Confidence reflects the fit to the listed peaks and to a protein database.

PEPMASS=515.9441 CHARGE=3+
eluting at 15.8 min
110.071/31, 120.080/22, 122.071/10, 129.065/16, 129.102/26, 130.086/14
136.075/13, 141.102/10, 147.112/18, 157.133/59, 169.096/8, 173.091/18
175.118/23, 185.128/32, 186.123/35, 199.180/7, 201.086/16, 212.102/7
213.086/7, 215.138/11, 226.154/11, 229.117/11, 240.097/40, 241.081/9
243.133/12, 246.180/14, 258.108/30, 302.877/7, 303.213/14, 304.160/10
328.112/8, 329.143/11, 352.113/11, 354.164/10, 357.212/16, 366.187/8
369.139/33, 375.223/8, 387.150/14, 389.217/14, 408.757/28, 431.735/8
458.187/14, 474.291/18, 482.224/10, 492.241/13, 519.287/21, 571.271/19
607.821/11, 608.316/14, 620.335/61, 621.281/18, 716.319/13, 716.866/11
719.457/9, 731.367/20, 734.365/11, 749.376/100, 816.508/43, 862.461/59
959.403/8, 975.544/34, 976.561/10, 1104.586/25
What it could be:
  KLAEQELIETSER: tentative
  AIEGAQ[+0.9840]RAAAMARTK: doubtful
Fragment matches (first sequence): 175.118 [y1 +R]; 304.160 [y2 +E]; 492.241 [y4 +TS]; 621.281 [y5 +E]; 734.365 [y6 +I]

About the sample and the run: The sample analysed here came from Mus musculus. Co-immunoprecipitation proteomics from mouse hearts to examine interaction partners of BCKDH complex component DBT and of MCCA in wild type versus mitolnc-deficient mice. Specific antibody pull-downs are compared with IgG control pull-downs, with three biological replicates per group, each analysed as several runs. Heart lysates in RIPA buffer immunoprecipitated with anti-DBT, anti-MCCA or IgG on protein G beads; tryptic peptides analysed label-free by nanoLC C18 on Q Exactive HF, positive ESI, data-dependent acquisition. Experimental condition: genotype: wild type; treatment: anti-MCCA antibody pull-down. Protein digestion was performed with trypsin. Acquired with HCD fragmentation.